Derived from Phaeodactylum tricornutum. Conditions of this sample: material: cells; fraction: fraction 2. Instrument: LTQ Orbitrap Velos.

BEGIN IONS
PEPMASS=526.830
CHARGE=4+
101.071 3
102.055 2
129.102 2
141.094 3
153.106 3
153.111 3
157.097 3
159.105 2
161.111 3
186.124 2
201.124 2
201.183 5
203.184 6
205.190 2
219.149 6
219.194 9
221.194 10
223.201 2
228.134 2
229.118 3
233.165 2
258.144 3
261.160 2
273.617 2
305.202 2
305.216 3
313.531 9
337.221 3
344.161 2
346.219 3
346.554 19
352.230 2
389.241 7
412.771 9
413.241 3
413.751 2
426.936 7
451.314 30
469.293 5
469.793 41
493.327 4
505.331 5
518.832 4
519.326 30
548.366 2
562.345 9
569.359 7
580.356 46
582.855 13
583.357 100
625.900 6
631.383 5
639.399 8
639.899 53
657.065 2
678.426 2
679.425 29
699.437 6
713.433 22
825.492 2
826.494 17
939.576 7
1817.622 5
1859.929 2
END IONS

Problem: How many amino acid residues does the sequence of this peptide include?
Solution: 10 amino acid residues.

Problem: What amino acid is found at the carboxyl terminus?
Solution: Residue: lysine (K).

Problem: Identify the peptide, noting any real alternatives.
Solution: (+304.21)-SK(+304.21)NVQIFVEK(+304.21)
Estimated probability: 0.99
Could also be: none found

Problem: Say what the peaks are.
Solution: b5^2 (583.357), b6^2 (639.899), y2 (580.356), b3^2 (469.793), y1 (451.314), b4^2 (519.326), y3 (679.425), b7^2 (713.433), y4 (826.494), y2-H2O (562.345), b2^2 (412.771), y5 (939.576), b6-NH3^2 (631.383), whole tag (305.216), int. VE (229.118), imm(Q) (101.071), int. IF-CO (233.165), int. IF (261.160), imm(E) (102.055), int. VQ (228.134), y4^2 (413.751), int. VE-CO (201.124)

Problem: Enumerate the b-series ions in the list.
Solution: b2, b3, b4, b5, b6 and b7.

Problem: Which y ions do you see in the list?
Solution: y1, y2, y3, y4 and y5.

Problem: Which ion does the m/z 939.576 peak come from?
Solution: The signal at m/z 939.576 corresponds to y5, namely the last 5 residues (IFVEK), charge 1+.